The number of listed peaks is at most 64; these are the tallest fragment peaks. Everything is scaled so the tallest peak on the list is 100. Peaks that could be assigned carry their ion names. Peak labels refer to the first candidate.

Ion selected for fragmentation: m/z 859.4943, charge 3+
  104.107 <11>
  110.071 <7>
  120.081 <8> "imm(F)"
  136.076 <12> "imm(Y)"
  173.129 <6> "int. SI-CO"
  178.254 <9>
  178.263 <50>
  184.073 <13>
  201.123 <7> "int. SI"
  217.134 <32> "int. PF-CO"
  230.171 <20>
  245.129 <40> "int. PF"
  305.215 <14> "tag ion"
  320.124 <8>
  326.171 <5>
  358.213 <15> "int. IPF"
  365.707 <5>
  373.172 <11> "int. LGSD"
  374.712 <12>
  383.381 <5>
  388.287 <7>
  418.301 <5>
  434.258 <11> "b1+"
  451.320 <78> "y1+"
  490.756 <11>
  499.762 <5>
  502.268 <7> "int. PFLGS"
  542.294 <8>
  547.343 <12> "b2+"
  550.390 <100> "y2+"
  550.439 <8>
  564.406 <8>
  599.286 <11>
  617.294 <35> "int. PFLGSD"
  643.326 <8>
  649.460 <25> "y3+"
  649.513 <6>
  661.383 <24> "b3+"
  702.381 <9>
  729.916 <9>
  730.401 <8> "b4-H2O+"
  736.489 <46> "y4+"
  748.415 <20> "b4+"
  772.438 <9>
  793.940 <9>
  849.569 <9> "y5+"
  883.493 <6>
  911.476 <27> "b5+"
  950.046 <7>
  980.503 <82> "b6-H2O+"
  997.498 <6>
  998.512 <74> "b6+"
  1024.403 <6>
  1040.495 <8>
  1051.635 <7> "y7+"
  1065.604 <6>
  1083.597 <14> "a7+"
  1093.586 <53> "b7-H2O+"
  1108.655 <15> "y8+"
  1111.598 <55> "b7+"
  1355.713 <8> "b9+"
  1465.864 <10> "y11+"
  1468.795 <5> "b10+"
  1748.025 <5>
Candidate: [+304.2071]-ELNSYSIPFLGSDISVVK[+304.2071]
P(correct): 90%
Runners-up: -
Elemental formula: C106[13C]14H192N22[15N]4O35
Error: +8.4 ppm
Cleavages seen: 15 of 17
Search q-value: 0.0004
From protein: Saccharopine dehydrogenase-like oxidoreductase (Sccpdh, Q8R127)
Precursor neutral mass: 2575.461 Da
Order not fixed by the main ion series: P8-F9, S12-D13

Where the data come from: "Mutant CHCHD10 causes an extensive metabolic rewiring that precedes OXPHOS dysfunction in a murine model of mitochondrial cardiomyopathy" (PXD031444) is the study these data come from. Sample from Mus musculus. Sample conditions: material: heart. Proteolysis: trypsin. Mass spectrometer: Orbitrap Fusion Lumos. Fragmentation method: HCD.